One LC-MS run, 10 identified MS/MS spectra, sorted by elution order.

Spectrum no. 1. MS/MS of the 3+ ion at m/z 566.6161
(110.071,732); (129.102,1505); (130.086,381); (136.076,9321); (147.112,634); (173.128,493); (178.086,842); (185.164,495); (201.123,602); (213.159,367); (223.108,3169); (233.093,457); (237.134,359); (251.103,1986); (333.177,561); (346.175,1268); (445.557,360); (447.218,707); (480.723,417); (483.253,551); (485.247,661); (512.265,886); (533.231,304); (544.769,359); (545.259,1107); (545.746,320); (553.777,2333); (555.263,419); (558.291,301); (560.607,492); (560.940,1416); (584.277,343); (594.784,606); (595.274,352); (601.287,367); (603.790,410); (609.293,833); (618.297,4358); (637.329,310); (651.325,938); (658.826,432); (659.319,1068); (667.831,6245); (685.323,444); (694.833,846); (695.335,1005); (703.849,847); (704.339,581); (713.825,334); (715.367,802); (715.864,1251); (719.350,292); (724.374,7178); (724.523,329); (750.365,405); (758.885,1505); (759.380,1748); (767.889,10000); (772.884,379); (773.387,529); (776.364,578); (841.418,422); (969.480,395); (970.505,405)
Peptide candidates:
#1 YSLVEHQRTHNGEK | 0.99
Monoisotopic mass: 1696.8281 Da
Precursor mass error: -1.0 ppm
Backbone bonds with an ion: 12 of 13
Explained peaks: imm. H (110.071), y1-18 (129.102), y1-17 (130.086), imm. Y (136.076), y1 (147.112), int(SL-28) (173.128), int(LV-28) (185.164), int(SL) (201.123), int(LV) (213.159), a2 (223.108), b2-18 (233.093), b2 (251.103), y3 (333.177), b3-18 (346.175), y11^3 (445.557), y4 (447.218), y12^3 (483.253), y8^2 (485.247), y13^3 (512.265), y9-18^2 (544.769), y9-17^2 (545.259), y9^2 (553.777), parent-18^3 (560.607), parent-17^3 (560.940), y5 (584.277), y10-18^2 (609.293), y10^2 (618.297), y11-18^2 (658.826), y11-17^2 (659.319), y11^2 (667.831), y6 (685.323), y12-18^2 (715.367), y12-17^2 (715.864), y12^2 (724.374), y13-18^2 (758.885), y13-17^2 (759.380), y13^2 (767.889), b13^2 (776.364), y7 (841.418), y8 (969.480)

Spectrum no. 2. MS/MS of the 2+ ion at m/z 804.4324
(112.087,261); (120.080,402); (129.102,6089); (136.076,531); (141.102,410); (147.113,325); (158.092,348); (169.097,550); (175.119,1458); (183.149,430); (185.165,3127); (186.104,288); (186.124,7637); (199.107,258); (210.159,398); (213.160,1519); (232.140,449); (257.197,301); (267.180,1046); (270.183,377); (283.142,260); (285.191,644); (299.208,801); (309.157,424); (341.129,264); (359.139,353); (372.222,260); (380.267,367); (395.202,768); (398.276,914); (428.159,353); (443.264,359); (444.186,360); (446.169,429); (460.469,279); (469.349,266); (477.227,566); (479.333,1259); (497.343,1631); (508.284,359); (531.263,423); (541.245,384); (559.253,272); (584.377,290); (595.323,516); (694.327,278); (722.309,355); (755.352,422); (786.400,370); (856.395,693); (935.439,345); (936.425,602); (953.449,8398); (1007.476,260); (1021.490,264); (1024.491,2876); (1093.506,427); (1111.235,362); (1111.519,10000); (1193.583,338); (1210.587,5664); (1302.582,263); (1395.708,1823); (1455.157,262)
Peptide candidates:
#1 VIGKVSAPTC[Carbamidomethyl]SIYGR | 0.99
Monoisotopic mass: 1606.8501 Da
Precursor mass error: +0.1 ppm
Backbone bonds with an ion: 13 of 14
Explained peaks: imm. R-17 (112.087), imm. Y (136.076), int(AP-28) (141.102), y1-17 (158.092), int(AP) (169.097), y1 (175.119), a2 (185.165), int(GK) (186.124), int(PT) (199.107), b2 (213.160), y2 (232.140), b3 (270.183), int(GKV) (285.191), int(IGK) (299.208), int(PTC[Carbamidomethyl]-18) (341.129), int(PTC[Carbamidomethyl]) (359.139), int(GKVS) (372.222), b4-18 (380.267), y3 (395.202), b4 (398.276), int(PTC[Carbamidomethyl]S) (446.169), a5 (469.349), y8^2 (477.227), b5-18 (479.333), b5 (497.343), y4 (508.284), int(PTC[Carbamidomethyl]SI) (559.253), b6 (584.377), y5 (595.323), y6 (755.352), y7 (856.395), y8-18 (935.439), y8-17 (936.425), y8 (953.449), y9-17 (1007.476), y9 (1024.491), y10-18 (1093.506), y10 (1111.519), y11 (1210.587), y13 (1395.708)

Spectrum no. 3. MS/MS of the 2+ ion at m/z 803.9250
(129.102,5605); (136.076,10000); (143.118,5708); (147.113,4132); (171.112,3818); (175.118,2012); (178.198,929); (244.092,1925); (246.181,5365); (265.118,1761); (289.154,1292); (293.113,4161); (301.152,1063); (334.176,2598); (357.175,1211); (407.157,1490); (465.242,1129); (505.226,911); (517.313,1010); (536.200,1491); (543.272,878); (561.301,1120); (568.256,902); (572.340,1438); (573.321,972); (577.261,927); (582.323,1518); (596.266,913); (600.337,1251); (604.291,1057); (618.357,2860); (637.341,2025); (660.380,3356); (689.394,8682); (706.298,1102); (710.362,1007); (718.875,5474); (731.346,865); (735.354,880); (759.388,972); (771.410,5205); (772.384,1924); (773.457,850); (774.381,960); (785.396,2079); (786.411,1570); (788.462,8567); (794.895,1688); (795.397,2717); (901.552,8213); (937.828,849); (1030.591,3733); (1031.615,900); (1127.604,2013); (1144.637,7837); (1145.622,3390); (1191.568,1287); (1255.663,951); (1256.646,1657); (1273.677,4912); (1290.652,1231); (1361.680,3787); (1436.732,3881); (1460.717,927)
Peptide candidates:
#1 AVYENELVATRDVK | 0.99
Monoisotopic mass: 1605.8362 Da
Precursor mass error: -0.5 ppm
Backbone bonds with an ion: 11 of 13
Explained peaks: y1-18 (129.102), imm. Y (136.076), a2 (143.118), y1 (147.113), b2 (171.112), int(EN) (244.092), y2 (246.181), int(YE-28) (265.118), int(YE) (293.113), b3 (334.176), int(NEL) (357.175), int(YEN) (407.157), y4 (517.313), int(YENE) (536.200), b5 (577.261), y5 (618.357), y11^2 (637.341), y6 (689.394), b6 (706.298), y12-17^2 (710.362), y12^2 (718.875), y7 (788.462), y8 (901.552), y9 (1030.591), y10-17 (1127.604), y10 (1144.637), y11-18 (1255.663), y11-17 (1256.646), y11 (1273.677), b12 (1361.680), y12 (1436.732)

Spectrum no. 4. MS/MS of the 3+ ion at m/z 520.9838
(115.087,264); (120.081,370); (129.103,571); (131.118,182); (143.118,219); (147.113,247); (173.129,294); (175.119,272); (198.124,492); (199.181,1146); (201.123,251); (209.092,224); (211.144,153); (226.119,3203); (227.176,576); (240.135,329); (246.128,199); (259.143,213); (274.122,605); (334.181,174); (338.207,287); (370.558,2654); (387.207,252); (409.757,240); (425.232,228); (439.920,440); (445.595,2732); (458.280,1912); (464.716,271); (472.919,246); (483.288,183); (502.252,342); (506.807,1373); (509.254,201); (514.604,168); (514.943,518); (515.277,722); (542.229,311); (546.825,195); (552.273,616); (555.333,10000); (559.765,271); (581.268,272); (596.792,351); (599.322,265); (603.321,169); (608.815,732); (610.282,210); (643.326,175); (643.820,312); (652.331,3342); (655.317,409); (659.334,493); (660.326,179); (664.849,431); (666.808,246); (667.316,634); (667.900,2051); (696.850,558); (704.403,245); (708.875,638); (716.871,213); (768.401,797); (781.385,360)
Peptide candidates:
#1 LLPQPPPPPPPVRR | 0.90
Monoisotopic mass: 1559.9300 Da
Precursor mass error: -0.3 ppm
Backbone bonds with an ion: 7 of 13
Explained peaks: y1 (175.119), a2 (199.181), b2 (227.176), y7^2 (409.757), y12^3 (445.595), y8^2 (458.280), y13^3 (483.288), y9^2 (506.807), y10-17^2 (546.825), y10^2 (555.333)

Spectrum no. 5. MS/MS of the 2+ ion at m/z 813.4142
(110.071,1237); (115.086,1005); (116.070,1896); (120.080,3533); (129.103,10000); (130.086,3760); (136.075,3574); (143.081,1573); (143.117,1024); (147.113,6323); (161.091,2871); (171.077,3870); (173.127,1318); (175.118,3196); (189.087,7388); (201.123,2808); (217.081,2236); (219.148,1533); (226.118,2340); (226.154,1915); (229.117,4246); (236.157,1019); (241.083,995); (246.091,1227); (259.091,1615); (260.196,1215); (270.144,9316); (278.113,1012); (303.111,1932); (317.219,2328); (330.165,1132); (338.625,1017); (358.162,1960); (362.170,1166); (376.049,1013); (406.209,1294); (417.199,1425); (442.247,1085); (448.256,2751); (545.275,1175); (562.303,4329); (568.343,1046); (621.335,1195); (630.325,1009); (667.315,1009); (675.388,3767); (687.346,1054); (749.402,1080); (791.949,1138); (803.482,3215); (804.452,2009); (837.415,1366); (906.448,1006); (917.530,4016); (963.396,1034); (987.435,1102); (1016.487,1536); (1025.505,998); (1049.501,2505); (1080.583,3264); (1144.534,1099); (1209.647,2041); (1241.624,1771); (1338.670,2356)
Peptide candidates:
#1 STVEEYNKLNMGIK | 0.99
Monoisotopic mass: 1624.8131 Da
Precursor mass error: +0.5 ppm
Backbone bonds with an ion: 12 of 13
Explained peaks: y1-18 (129.103), y1-17 (130.086), imm. Y (136.075), y1 (147.113), a2 (161.091), b2-18 (171.077), int(TV-28) (173.127), b2 (189.087), int(TV) (201.123), int(VE) (229.117), int(EE-18) (241.083), int(NM) (246.091), int(EE) (259.091), y2 (260.196), b3-18 (270.144), int(YN) (278.113), int(NMG) (303.111), y3 (317.219), int(TVE) (330.165), int(VEE) (358.162), int(YNK) (406.209), b4 (417.199), y4 (448.256), y5-17 (545.275), y5 (562.303), y6 (675.388), y7 (803.482), y8 (917.530), y9 (1080.583), y11 (1338.670)

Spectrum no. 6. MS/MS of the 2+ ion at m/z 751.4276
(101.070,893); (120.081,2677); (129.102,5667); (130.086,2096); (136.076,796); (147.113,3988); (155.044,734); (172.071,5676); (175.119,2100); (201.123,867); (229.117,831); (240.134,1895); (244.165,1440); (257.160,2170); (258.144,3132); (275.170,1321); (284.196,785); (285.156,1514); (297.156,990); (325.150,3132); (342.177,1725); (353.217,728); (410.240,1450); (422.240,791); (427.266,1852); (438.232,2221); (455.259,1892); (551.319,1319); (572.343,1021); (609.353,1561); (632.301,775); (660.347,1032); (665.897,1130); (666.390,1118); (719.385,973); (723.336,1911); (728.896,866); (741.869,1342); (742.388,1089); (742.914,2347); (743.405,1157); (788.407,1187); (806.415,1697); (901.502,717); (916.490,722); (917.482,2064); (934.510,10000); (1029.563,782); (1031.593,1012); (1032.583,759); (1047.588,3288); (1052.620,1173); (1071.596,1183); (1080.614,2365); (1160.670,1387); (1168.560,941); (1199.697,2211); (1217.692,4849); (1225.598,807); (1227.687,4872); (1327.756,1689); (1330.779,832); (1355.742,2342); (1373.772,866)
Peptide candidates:
#1 GNLGLIPRSTAFQK | 0.99
Monoisotopic mass: 1500.8413 Da
Precursor mass error: -0.4 ppm
Backbone bonds with an ion: 8 of 13
Explained peaks: imm. Q (101.070), imm. F (120.081), y1-18 (129.102), y1-17 (130.086), y1 (147.113), b2-17 (155.044), b2 (172.071), a3 (257.160), y2-17 (258.144), y2 (275.170), int(LGL) (284.196), b3 (285.156), b4-17 (325.150), b4 (342.177), y3 (422.240), a5 (427.266), b5-17 (438.232), b5 (455.259), b6-17 (551.319), y11^2 (609.353), int(PRSTAF) (660.347), y12^2 (665.897), parent-17^2 (742.914), y8-18 (916.490), y8-17 (917.482), y8 (934.510), y9 (1047.588), a11 (1052.620), b11 (1080.614), y10 (1160.670), y11-18 (1199.697), y11 (1217.692), b12 (1227.687), y12 (1330.779), b13 (1355.742)

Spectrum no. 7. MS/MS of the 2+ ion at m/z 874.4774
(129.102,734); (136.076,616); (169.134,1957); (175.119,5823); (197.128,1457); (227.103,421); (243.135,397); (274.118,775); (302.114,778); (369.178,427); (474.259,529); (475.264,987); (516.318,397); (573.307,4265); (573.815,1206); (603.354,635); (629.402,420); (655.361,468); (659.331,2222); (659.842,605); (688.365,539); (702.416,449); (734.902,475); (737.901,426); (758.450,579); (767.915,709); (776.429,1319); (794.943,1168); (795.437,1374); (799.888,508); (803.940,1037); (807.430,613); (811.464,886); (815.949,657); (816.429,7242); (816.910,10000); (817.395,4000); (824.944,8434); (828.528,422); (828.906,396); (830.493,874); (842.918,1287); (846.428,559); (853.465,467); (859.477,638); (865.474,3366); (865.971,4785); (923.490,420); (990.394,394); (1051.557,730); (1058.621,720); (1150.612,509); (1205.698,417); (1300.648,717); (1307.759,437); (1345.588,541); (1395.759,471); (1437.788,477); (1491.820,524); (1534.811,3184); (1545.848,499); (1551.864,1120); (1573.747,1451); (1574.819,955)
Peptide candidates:
#1 VPPSSLVQERSFFVR | 0.90
Monoisotopic mass: 1746.9417 Da
Precursor mass error: -0.8 ppm
Backbone bonds with an ion: 6 of 14
Explained peaks: a2 (169.134), y1 (175.119), b2 (197.128), int(PPSS) (369.178), y5 (655.361), b13^2 (737.901), y13-17^2 (767.915), y13^2 (776.429), y6 (811.464), y14-18^2 (815.949), y14-17^2 (816.429), y14^2 (824.944), parent-18^2 (865.474), parent-17^2 (865.971), y7-17 (923.490), y8-17 (1051.557), y9-17 (1150.612), y12-17 (1437.788), y13-17 (1534.811), y13 (1551.864)
Apparently also in the isolation window: DWEGDAC[Carbamidomethyl]RELLVER [z=2] - b2 (302.114), y4 (516.318), y5 (629.402), y6 (758.450), b11 (1345.588)

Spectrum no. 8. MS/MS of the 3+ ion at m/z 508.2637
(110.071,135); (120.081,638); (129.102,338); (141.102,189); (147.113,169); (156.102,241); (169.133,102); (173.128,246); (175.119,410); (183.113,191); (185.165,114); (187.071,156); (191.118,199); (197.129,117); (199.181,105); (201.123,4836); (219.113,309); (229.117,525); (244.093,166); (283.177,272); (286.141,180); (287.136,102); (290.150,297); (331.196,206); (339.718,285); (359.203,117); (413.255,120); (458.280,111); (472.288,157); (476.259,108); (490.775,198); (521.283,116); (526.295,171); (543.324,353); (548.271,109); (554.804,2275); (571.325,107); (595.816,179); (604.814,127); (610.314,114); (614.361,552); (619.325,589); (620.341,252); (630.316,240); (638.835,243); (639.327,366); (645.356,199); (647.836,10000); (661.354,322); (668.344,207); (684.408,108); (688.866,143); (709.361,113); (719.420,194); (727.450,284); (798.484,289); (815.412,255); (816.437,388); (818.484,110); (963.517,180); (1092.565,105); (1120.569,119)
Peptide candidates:
#1 DIGEGAFGRVFQAR | 0.99
Monoisotopic mass: 1521.7688 Da
Precursor mass error: +0.3 ppm
Backbone bonds with an ion: 7 of 13
Explained peaks: imm. F (120.081), y1 (175.119), int(GE) (187.071), int(AF-28) (191.118), a2 (201.123), int(AF) (219.113), b2 (229.117), int(GEG) (244.093), b3 (286.141), y8^2 (490.775), y4 (521.283), y9^2 (526.295), y10^2 (554.804), y11-18^2 (610.314), y11^2 (619.325), b12-18^2 (630.316), y12-18^2 (638.835), y12^2 (647.836), y8-17 (963.517)

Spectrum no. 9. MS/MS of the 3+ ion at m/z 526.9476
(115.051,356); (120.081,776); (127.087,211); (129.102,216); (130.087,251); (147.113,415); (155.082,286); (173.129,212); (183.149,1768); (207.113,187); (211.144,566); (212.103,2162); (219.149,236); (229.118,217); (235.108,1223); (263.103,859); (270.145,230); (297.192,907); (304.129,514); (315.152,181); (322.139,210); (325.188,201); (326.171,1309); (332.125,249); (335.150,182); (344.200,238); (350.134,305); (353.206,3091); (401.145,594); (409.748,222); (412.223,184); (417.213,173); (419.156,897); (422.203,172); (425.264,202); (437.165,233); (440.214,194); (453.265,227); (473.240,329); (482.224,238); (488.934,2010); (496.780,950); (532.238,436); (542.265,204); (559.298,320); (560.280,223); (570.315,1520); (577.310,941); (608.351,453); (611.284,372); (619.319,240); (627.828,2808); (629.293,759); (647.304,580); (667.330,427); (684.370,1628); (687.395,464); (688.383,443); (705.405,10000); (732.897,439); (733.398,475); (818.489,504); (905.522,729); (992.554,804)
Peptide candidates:
#1 GGPLDFSSIPSRAFK | 0.99
Monoisotopic mass: 1577.8202 Da
Precursor mass error: +0.5 ppm
Backbone bonds with an ion: 10 of 14
Explained peaks: b2 (115.051), imm. F (120.081), int(GP-28) (127.087), y1-18 (129.102), y1-17 (130.087), y1 (147.113), int(GP) (155.082), int(PL-28) (183.149), int(FS-28) (207.113), int(PL) (211.144), b3 (212.103), int(LD) (229.118), int(FS) (235.108), int(DF) (263.103), a4 (297.192), int(FSS-18) (304.129), int(FSS) (322.139), b4 (325.188), int(PLD) (326.171), int(DFS-18) (332.125), y6-18^2 (344.200), int(DFS) (350.134), y6^2 (353.206), y7^2 (409.748), b5-18 (422.203), int(DFSS) (437.165), b5 (440.214), y8^2 (453.265), int(PLDF) (473.240), y13^3 (488.934), y9^2 (496.780), int(PSRAF) (559.298), y10^2 (570.315), y5 (608.351), y11-17^2 (619.319), y11^2 (627.828), int(PLDFSS) (647.304), y12^2 (684.370), y6-18 (687.395), y6-17 (688.383), y6 (705.405), y13^2 (732.897), y13^2 isotope (733.398), y7 (818.489), y8 (905.522), y9 (992.554)

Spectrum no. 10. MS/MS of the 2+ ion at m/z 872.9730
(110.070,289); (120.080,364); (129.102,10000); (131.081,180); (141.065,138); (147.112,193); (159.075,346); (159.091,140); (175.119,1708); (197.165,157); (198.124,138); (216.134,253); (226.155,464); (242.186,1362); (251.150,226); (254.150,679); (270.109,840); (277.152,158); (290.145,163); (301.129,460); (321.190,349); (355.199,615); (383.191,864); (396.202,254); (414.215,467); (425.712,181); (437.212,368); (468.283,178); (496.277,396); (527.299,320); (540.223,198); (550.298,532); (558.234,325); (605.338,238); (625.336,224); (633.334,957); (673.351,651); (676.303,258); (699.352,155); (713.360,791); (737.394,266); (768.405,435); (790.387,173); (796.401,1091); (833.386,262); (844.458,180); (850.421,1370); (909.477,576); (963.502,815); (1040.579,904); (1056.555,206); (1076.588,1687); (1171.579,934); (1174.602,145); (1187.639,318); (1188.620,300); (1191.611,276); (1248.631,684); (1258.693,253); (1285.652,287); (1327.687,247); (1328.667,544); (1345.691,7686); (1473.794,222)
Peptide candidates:
#1 GTLKPGDIIHYIFDR | 0.99
Monoisotopic mass: 1743.9308 Da
Precursor mass error: +0.4 ppm
Backbone bonds with an ion: 14 of 14
Explained peaks: imm. H (110.070), imm. F (120.080), a2 (131.081), b2-18 (141.065), b2 (159.075), y1 (175.119), int(KP) (226.155), int(LK) (242.186), int(IH) (251.150), b3-18 (254.150), int(PGD) (270.109), int(YI) (277.152), y2 (290.145), int(HY) (301.129), int(PGDI) (383.191), int(IHY) (414.215), y3 (437.212), int(PGDII) (496.277), int(IIHY) (527.299), y4 (550.298), int(PGDIIH) (633.334), y11^2 (673.351), y5 (713.360), y12^2 (737.394), y6-17 (833.386), y14^2 (844.458), y6 (850.421), y7 (963.502), y8 (1076.588), y9-17 (1174.602), y9 (1191.611), y10 (1248.631), y11-18 (1327.687), y11-17 (1328.667), y11 (1345.691), y12 (1473.794)

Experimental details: Experimental condition: run type: standard. Fragmentation | HCD. No biological sample was used; the peptides were synthesised.